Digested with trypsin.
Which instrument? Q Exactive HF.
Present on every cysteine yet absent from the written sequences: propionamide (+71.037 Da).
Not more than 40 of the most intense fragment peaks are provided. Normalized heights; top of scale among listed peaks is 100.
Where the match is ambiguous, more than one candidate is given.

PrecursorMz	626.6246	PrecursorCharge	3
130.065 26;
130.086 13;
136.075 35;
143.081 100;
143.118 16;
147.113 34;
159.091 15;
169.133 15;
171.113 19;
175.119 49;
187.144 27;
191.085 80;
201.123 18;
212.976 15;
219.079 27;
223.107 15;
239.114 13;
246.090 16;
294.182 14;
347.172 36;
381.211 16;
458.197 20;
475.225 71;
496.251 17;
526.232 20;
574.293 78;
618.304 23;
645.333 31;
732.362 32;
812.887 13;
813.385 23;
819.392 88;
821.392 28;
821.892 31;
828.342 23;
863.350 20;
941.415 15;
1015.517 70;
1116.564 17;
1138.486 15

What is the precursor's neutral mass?
(m/z − 1.00728) × 3 = 1876.852 Da.

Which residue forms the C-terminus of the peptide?
Arginine, R.

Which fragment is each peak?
[(175.119, "y(1) +R"), (475.225, "y(4) +QGD"), (574.293, "y(5) +V"), (645.333, "y(6) +A"), (732.362, "y(7) +S"), (819.392, "y(8) +S"), (1015.517, "y(10) +PV"), (1116.564, "y(11) +T"), (219.079, "b(2) +SM"), (863.350, "b(7)"), (458.197, "y(4)-NH3"), (618.304, "y(12)-H2O^2+"), (821.392, "y(15)-H2O^2+"), (821.892, "y(15)-NH3^2+"), (191.085, "a(2)"), (143.118, "internal AV-CO"), (171.113, "internal AV"), (239.114, "internal HT")]

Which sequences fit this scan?
  SMQMFHTPVSSAVQGDR (99%)

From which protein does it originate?
Selenocysteine-specific elongation factor (EEFSEC, A0AAA9TPD5), residues 263 to 279.